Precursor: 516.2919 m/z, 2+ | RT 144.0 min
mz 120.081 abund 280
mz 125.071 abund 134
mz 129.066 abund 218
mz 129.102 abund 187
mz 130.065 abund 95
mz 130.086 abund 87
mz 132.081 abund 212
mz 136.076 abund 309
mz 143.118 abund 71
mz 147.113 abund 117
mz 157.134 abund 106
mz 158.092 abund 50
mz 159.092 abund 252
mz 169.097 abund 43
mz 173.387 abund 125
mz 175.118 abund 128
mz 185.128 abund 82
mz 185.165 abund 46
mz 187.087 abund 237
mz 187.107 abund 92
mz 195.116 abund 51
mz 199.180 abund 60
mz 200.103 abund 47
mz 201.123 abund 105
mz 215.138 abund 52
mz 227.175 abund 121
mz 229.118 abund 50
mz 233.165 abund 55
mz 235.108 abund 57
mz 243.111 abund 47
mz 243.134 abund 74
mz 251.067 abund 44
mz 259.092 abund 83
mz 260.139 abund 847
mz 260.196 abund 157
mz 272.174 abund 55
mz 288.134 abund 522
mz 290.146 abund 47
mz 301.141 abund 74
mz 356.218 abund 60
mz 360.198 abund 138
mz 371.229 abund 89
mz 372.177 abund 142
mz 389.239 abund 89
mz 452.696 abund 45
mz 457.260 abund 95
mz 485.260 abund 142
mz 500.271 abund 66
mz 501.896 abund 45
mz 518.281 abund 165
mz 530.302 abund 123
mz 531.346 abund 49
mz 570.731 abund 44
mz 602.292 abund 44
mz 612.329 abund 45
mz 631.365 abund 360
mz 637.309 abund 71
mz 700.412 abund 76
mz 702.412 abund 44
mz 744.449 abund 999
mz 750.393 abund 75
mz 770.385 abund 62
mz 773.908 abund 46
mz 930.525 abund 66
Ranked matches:
  TWLLEELK (99%)
Molecular formula: C49H78N10O14
Theoretical neutral mass: 1030.5699 Da
Mass error: -0.6 ppm
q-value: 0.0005
Order not fixed by the main ion series: none
Peak assignments: 744.449 (y6), 260.139 (a2), 288.134 (b2), 631.365 (y5), 159.092 (imm. W), 129.102 (y1-18), 518.281 (y4), 260.196 (y2), 372.177 (int. LEE), 485.260 (int. LLEE), 227.175 (int. LL), 147.113 (y1), 371.229 (y3-18), 389.239 (y3), 130.086 (y1-17), 259.092 (int. EE), 243.134 (int. LE), 500.271 (y4-18), 930.525 (y7), 356.218 (int. LLE), 199.180 (int. LL-28), 215.138 (int. LE-28)

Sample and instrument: Sample details: organism: human gut microbiota; material: fecal microbes (stool). enzyme=trypsin. The peptide ions were fragmented by HCD; the mass spectrometer was Orbitrap Fusion.